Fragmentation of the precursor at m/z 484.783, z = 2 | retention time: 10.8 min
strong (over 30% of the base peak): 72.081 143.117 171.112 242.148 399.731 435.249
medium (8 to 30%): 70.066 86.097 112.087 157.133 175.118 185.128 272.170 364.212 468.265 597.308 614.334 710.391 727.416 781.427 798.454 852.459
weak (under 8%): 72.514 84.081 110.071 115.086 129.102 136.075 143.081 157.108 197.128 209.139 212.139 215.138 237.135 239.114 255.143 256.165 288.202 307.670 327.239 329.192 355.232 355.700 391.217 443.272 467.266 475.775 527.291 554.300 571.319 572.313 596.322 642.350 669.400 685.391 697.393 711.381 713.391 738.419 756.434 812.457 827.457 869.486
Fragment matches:
175.118 y1
272.170 y2
614.334 y5
307.670 y5²⁺
727.416 y6
364.212 y6²⁺
798.454 y7
399.731 y7²⁺
869.486 y8
435.249 y8²⁺
171.112 b2
242.148 b3
355.232 b4
697.393 b7
157.108 y1-H2O
255.143 y2-NH3
468.265 y4-NH3
596.322 y5-H2O
597.308 y5-NH3
710.391 y6-NH3
355.700 y6-NH3²⁺
781.427 y7-NH3
391.217 y7-NH3²⁺
852.459 y8-NH3
143.117 a2
327.239 a4
669.400 a7
475.775 precursor-H2O²⁺
115.086 int. AA-CO
143.081 int. AA
157.133 int. AL-CO
185.128 int. AL
256.165 int. AAL
70.066 P immonium
72.081 V immonium
86.097 L/I immonium
112.087 R-NH3 immonium
Plausible peptides:
* VAALEGRPR [confident, 99%]
Modifications: none; Monoisotopic mass: 967.5563 Da; Bonds covered: 6 of 8; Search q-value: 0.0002; Protein match: UDP-3-O-acylglucosamine N-acyltransferase (lpxD, A0A0K2GBE5); Protein's organism: Nitrospira moscoviensis; Order not shown by the fragments: E5-R7

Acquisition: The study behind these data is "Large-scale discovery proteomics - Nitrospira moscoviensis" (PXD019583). Sample source (organism): Nitrospira moscoviensis. Cleaved with trypsin. Instrument: Q Exactive.